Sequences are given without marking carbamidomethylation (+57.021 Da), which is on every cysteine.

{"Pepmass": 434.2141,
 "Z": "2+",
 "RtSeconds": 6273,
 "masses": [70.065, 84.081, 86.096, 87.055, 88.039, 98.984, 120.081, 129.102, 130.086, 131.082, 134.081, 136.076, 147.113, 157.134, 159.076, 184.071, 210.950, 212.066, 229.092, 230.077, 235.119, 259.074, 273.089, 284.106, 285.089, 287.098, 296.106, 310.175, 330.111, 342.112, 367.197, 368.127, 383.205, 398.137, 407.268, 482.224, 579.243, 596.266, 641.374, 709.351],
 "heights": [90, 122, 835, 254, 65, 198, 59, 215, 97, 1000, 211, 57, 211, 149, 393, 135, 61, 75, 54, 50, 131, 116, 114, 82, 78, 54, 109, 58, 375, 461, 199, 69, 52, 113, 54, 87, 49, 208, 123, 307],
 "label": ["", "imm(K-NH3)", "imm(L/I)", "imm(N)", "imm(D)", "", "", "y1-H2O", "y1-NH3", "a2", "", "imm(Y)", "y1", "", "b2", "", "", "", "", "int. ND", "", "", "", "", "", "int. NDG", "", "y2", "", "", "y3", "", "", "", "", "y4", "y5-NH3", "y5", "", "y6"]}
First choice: SALNDGYK, firm, 99%
Molecular formula: C37H58N10O14; Theoretical neutral mass: 866.4134 Da; Precursor error: +0.3 ppm; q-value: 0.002; From protein: Nucleoid-associated protein HP_0035 (HP_0035, O24876); Protein positions: 70-77; Species: Helicobacter pylori; Precursor neutral mass: 866.414 Da; Cleavage: one end was not made by the enzyme; Order not shown by the fragments: S1-A2

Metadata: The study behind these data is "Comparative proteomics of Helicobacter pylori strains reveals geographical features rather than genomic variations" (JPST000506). Conditions of this sample: organism: Helicobacter pylori. Digestion enzyme: trypsin.